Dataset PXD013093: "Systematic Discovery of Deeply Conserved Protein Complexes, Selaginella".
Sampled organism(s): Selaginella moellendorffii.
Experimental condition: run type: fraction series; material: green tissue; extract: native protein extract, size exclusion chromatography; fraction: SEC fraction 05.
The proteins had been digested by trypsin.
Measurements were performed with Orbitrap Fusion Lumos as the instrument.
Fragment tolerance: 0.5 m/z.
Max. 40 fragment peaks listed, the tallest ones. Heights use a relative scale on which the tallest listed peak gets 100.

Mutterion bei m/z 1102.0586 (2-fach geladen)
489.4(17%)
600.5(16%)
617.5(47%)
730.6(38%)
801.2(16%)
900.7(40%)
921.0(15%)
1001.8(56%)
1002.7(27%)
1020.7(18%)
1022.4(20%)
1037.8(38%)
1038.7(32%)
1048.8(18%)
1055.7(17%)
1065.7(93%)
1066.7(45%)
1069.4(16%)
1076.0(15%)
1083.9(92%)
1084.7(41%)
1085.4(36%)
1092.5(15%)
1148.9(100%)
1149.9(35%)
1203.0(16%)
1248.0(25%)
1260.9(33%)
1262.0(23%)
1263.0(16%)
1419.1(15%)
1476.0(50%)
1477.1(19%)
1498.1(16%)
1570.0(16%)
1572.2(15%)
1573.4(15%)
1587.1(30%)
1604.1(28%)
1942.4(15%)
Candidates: {"ELNNEQGGNVFTGLIQNISR": 0.99}
Modified residues: none; Theoretical neutral mass: 2202.1029 Da; Explained intensity: 51%; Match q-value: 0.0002; Precursor neutral mass: 2202.103 Da
Matched peaks: 489.4 y4, 617.5 y5, 730.6 y6, 900.7 y8, 1001.8 y9, 1148.9 y10, 1248.0 y11, 1419.1 y13, 1476.0 y14, 1604.1 y15, 1037.8 y19²⁺, 600.5 b5, 1055.7 b10, 1587.1 b15, 1942.4 b18, 1570.0 b15-NH3, 1002.7 y9 M+1, 1149.9 y10 M+1, 1477.1 y14 M+1